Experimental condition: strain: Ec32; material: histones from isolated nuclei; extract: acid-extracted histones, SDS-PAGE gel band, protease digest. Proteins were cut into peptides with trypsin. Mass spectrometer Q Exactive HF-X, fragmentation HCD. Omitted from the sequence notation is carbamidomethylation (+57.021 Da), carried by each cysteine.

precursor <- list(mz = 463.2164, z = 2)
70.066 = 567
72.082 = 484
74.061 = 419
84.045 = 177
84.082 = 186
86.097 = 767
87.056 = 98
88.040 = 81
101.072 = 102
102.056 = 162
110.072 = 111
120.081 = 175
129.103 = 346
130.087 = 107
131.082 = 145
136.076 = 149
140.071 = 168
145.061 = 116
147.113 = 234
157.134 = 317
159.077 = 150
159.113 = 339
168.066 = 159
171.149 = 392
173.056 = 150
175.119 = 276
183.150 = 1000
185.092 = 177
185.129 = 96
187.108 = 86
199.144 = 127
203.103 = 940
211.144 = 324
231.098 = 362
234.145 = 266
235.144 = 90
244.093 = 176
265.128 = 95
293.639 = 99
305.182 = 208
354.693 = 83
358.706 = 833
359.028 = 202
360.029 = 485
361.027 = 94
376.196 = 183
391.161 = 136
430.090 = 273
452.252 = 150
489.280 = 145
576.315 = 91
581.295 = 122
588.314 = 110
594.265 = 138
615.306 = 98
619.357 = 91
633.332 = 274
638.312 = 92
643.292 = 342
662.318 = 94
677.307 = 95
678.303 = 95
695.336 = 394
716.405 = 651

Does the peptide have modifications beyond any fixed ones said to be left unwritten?
No, nothing to report.

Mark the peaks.
| m/z | ion |
|---|---|
| 147.11 | y1 |
| 234.15 | y2 |
| 305.18 | y3 |
| 452.25 | y4 |
| 581.30 | y5 |
| 695.34 | y6 |
| 231.10 | b2 |
| 129.10 | y1-H2O |
| 130.09 | y1-NH3 |
| 74.06 | a1 |
| 203.10 | a2 |
| 391.16 | internal-NEF |
| 84.05 | imm(E-H2O) |
| 84.08 | imm(K-NH3) |
| 87.06 | imm(N) |
| 102.06 | imm(E) |
| 120.08 | imm(F) |

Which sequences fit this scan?
TENEFASK
Confidence: 0.99
Also possible: nothing close

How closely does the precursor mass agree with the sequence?
The error is -0.7 ppm relative to the theoretical m/z of 463.2167.

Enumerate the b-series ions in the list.
b2.

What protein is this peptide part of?
UDP-glucuronate decarboxylase (Esi_0946_0002, D7G944), residues 7 to 14.

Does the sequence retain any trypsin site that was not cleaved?
No missed cleavages.